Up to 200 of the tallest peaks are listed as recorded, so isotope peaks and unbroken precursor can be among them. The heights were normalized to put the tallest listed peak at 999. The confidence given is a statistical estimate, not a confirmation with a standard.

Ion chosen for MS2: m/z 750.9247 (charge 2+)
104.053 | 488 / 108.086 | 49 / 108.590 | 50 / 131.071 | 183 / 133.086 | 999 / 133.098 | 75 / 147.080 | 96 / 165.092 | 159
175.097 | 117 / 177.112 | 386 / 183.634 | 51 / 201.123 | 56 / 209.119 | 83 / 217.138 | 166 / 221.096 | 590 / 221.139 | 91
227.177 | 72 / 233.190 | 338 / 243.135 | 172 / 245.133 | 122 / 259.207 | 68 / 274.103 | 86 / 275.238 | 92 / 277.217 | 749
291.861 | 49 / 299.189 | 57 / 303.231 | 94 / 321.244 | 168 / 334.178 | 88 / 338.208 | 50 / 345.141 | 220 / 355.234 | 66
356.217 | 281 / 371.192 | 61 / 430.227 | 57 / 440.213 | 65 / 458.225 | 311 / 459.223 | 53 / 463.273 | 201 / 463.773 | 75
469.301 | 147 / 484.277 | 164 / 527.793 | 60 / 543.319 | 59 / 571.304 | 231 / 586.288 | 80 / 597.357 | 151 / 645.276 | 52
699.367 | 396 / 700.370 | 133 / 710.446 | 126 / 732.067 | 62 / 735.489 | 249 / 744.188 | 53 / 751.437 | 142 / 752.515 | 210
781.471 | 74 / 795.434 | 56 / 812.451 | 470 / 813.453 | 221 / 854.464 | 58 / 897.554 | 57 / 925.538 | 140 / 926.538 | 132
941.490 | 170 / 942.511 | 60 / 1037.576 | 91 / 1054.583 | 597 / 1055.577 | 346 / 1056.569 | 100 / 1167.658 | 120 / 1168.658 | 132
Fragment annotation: [(221.096, "y(2)"), (334.178, "y(3)"), (201.123, "b(2)"), (458.225, "b(5)"), (571.304, "b(6)"), (699.367, "b(7)"), (812.451, "b(8)"), (925.538, "b(9)"), (1054.583, "b(10)"), (1167.658, "b(11)"), (1168.658, "y(11)-17"), (440.213, "b(5)-18"), (795.434, "b(8)-17"), (430.227, "a(5)"), (274.103, "int(SDA)"), (338.208, "int(ILE-18)"), (345.141, "int(SDAA)"), (355.234, "int(IQI)"), (356.217, "int(ILE)"), (371.192, "int(DAAI)"), (469.301, "int(ILEI)"), (484.277, "int(QILE)"), (104.053, "imm M"), (700.370, "b(7) isotope"), (813.453, "b(8) isotope"), (926.538, "b(9) isotope"), (1055.577, "b(10) isotope")]
Proposed peptide: ISDAAIQILEILMA
Match probability: 99%
Modifications: none; Precursor error: +5.3 ppm; Explained intensity: 46%; Cleavages seen: 9 of 13; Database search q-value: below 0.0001; Neutral mass: 1499.835 Da

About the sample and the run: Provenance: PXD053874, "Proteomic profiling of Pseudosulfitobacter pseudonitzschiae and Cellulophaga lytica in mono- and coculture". The study covers Cellulophaga lytica and Pseudosulfitobacter pseudonitzschiae. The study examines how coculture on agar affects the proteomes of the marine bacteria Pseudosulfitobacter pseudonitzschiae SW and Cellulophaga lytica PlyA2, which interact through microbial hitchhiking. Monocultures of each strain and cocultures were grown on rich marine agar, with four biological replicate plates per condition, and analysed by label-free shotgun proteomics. The sample: material: cells from agar colonies; medium: RMAR agar (1.2% agar). Peptides were produced with trypsin as the protease. Spectra were recorded on Orbitrap Exploris 480 using HCD fragmentation.